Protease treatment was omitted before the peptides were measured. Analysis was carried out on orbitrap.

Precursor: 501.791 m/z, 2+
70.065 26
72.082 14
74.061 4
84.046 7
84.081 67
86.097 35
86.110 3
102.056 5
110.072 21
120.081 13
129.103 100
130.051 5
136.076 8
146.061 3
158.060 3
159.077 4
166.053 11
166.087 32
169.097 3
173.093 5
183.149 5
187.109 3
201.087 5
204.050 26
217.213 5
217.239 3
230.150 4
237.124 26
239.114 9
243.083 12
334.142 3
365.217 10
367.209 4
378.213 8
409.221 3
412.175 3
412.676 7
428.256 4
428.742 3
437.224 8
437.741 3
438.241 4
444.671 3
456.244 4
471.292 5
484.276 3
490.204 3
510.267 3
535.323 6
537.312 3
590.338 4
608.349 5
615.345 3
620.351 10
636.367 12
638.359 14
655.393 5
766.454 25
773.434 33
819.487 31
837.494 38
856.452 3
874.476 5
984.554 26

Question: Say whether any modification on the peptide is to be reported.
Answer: No, there is none to report.

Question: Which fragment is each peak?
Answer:
y1 166.087
y2 237.124
y3 365.217
y5 535.323
y6 636.367
y7 773.434
y8 874.476
y8^2 437.741
b2 230.150
b3 367.209
b6 638.359
b7 766.454
b8 837.494
y7-18^2 378.213
y8-18^2 428.742
b6-18 620.351
b8-18 819.487
int(TG) 159.077
int(TH) 239.114
int(HTGI) 409.221
T immonium 74.061
K-17 immonium 84.081
L/I immonium 86.097
H immonium 110.072
F immonium 120.081

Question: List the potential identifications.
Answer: KTHTGIKAF
How sure: 99%

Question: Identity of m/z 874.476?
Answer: The ion y8 accounts for m/z 874.476: the last 8 residues (THTGIKAF), charge 1+.

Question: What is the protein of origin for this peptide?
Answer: Zinc finger protein 236 (ZNF236, Q9UL36), residues 530 to 538.

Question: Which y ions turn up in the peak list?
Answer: y1, y2, y3, y5, y6, y7 and y8.

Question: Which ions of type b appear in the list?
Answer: b2, b3, b6, b7 and b8.